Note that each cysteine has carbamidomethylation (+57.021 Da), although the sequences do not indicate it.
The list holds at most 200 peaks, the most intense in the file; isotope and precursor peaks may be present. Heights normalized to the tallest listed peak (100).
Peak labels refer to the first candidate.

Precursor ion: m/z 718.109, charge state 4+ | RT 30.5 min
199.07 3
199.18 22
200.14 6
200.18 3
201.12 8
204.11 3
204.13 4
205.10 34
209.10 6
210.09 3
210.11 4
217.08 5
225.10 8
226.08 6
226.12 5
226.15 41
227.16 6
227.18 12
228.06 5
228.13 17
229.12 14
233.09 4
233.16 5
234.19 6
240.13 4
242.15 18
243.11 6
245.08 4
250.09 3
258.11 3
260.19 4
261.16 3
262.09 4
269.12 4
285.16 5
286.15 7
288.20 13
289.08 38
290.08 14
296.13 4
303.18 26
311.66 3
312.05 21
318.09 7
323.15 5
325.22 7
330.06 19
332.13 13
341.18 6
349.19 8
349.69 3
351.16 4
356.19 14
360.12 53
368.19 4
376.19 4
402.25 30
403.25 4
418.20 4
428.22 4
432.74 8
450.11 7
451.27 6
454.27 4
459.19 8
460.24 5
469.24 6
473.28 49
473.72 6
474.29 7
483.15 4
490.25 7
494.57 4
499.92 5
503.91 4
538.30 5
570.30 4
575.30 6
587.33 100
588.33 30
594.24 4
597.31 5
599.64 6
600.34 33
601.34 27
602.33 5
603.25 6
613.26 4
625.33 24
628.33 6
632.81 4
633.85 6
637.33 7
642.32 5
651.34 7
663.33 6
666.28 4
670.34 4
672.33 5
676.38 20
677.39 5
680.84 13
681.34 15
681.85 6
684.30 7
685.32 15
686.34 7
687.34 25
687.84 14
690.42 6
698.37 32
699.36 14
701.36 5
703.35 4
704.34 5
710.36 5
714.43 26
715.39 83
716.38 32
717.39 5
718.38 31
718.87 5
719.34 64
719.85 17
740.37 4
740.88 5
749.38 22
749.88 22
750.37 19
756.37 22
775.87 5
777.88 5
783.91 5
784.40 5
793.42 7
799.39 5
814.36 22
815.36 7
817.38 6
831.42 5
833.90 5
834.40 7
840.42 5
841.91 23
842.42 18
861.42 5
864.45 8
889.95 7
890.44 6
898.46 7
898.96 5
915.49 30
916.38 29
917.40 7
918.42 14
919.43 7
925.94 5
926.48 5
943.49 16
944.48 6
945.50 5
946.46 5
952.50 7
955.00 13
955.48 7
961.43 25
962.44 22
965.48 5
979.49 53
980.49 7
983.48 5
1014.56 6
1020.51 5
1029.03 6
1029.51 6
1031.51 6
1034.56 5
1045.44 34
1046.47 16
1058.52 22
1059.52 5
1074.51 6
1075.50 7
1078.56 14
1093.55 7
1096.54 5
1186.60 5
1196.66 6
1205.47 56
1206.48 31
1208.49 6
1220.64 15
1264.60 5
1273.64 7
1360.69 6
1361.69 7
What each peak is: 228.06 (b2-18), 285.16 (int(NAV)), 286.15 (y2-17), 296.13 (int(AHS)), 303.18 (y2), 323.15 (int(NAH)), 325.22 (int(PKV)), 341.18 (int(DPK)), 376.19 (int(VEF)), 402.25 (y3), 403.25 (y3 isotope), 454.27 (int(PKVE)), 473.28 (y4), 474.29 (y4 isotope), 499.92 (y13(3+)), 570.30 (y5-17), 587.33 (y5), 588.33 (y5 isotope), 637.33 (y11(2+)), 642.32 (b11-18(2+)), 672.33 (y12-17(2+)), 680.84 (y12(2+)), 681.34 (y12(2+) isotope), 681.85 (y12(2+) 2nd isotope), 685.32 (b6), 698.37 (y6-17), 715.39 (y6), 716.38 (y6 isotope), 717.39 (y6 2nd isotope), 740.37 (y13-18(2+)), 740.88 (y13-18(2+) isotope), 749.38 (y13(2+)), 749.88 (y13(2+) isotope), 750.37 (y13(2+) 2nd isotope), 814.36 (b7), 815.36 (b7 isotope), 833.90 (b15-17(2+)), 834.40 (b15-17(2+) isotope), 841.91 (y15(2+)), 889.95 (y16-17(2+)), 890.44 (y16-17(2+) isotope), 898.46 (y16(2+)), 898.96 (y16(2+) isotope), 926.48 (y8-17), 943.49 (y8), 955.00 (y17(2+)), 961.43 (b8), 962.44 (b8 isotope), 1058.52 (y9), 1059.52 (y9 isotope), 1074.51 (b9), 1186.60 (y10), 1273.64 (y11), 1360.69 (y12), 1361.69 (y24-17(2+))
Candidate peptides: {"[Carbamyl]-SDDPKVEFLLNAHSSKDEVQNAVQR": "99%"}
PTMs: carbamylation on the N-terminus; Calculated monoisotopic mass: 2868.4002 Da; Bonds covered: 16 of 24; Protein match: Collagen alpha-3(VI) chain (COL6A3, P12111); Protein's organism: Homo sapiens

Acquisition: The biological source of the sample is Homo sapiens. Conditions of this sample: material: lung tissue; clinical group: lung squamous cell carcinoma tumor; method: label-free LC-MS/MS, Q Exactive, basic reversed-phase fractionation; fraction: bRPLC fraction 06. Fragmented by HCD.